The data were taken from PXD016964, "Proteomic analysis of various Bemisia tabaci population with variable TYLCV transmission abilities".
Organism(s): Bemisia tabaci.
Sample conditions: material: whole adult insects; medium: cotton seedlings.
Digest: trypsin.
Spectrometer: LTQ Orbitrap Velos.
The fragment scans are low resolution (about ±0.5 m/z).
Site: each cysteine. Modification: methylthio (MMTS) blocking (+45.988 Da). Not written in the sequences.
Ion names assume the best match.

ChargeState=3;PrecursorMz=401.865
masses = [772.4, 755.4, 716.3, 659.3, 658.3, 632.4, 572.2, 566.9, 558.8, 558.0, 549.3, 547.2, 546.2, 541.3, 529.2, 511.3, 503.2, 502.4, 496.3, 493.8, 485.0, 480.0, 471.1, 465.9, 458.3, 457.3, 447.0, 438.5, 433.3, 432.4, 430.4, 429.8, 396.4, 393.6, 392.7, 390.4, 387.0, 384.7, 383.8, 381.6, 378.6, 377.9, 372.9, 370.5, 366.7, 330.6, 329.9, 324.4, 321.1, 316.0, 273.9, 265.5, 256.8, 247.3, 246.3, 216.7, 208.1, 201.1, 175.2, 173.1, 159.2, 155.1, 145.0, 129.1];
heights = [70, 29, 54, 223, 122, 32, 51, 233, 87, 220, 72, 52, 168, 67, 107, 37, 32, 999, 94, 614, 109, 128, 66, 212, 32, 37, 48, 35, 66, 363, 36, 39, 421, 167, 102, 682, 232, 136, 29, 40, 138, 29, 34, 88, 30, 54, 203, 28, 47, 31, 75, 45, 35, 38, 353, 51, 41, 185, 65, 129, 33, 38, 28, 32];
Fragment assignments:
mz,ion
175.2,y1+
246.3,y2+
432.4,y3+
546.2,y4+
502.4,y8++
566.9,y9++
201.1,b2+
529.2,b5+
658.3,b6+
772.4,b7+
387.0,b7++
480.0,b8++
511.3,b5-H2O+
173.1,a2+
159.2,imm(W)
433.3,y3+ M+1
547.2,y4+ M+1
Interpretation: AEKAEENWAR
Estimated confidence: secure, 99%
Share of listed intensity explained: 41%
Cleavages seen: 7 of 9
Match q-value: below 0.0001
Source protein: Myosin heavy chain, muscle (BEMITA_LOCUS1370, A0A9P0A0Z4)
Location: 858-867
Species: Bemisia tabaci
Precursor neutral mass: 1202.573 Da
Residues whose order the peaks leave open: K3-E5